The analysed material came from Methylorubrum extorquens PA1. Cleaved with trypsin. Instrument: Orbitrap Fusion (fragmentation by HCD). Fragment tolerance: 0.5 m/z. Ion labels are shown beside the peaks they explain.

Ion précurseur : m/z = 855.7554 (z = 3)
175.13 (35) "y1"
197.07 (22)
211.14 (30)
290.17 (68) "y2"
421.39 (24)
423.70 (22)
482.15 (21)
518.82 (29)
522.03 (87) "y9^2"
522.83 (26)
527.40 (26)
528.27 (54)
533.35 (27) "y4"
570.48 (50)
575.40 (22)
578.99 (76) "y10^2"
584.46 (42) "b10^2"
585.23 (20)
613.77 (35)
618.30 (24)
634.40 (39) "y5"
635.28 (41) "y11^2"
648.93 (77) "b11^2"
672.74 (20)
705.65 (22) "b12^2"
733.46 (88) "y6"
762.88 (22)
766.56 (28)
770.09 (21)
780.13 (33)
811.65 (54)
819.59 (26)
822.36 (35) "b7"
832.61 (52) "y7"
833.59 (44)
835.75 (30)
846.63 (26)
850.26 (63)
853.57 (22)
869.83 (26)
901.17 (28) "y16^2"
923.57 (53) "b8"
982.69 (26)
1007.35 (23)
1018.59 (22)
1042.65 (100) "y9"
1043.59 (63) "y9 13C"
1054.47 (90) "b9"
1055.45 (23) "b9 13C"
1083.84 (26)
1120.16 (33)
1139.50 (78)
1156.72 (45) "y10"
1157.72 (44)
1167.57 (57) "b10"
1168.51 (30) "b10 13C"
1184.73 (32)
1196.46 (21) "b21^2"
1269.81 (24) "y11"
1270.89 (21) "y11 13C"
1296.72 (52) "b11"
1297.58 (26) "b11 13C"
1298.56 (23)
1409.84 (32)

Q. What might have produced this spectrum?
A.
#1 AFRDC(+57.02)DGTMLEINPLVVTKDDR - 99%

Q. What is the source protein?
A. Succinate--CoA ligase [ADP-forming] subunit beta (mtkA, A0A1S1P402), residues 187 to 208.